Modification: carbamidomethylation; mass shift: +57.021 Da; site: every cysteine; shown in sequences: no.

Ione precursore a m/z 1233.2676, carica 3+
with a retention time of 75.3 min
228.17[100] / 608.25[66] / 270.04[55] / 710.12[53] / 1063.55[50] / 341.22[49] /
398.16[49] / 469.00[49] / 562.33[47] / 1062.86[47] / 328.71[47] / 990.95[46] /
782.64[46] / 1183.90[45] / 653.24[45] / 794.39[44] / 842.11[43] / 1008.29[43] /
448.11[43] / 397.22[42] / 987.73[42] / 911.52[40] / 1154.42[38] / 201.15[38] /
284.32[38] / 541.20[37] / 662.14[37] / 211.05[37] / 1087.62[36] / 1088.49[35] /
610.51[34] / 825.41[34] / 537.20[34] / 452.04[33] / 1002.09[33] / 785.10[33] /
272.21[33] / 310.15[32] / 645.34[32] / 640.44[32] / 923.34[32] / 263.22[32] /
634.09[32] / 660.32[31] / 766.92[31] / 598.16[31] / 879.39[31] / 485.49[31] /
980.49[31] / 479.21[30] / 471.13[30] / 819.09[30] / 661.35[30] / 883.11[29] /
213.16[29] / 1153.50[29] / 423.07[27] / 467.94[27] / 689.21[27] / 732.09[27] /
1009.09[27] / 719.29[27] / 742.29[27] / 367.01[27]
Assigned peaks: 537.20: y5 | 541.20: b5 | 608.25: y6 | 719.29: y7-H2O | 794.39: y8 | 1008.29: y10 | 1009.09: y10 iso1 | 1154.42: b11
Best match: QAELVVKEEGAVEEGNTVVLDFEGFVDGEAFEGGK
Match probability: 90%
PTMs: none; Molecular formula: C163H249N39O59; Theoretical neutral mass: 3696.7683 Da; Precursor mass error: +3.4 ppm; Bond coverage: 6 of 34; Source protein: Trigger factor (tig, P80698); Protein positions: 149-183; Species: Bacillus subtilis; Measured neutral mass: 3696.781 Da

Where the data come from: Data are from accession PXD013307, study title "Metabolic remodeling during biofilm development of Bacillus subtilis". The biological source of the sample is Bacillus subtilis subsp. subtilis NCIB 3610 = ATCC 6051 = DSM 10. Recorded for this sample: strain: NCIB 3610; material: pellicle biofilm cells; time: 28 h. The peptides come from proteins digested with trypsin. Peptides were fragmented with HCD. Fragment m/z values are accurate only to about 0.5.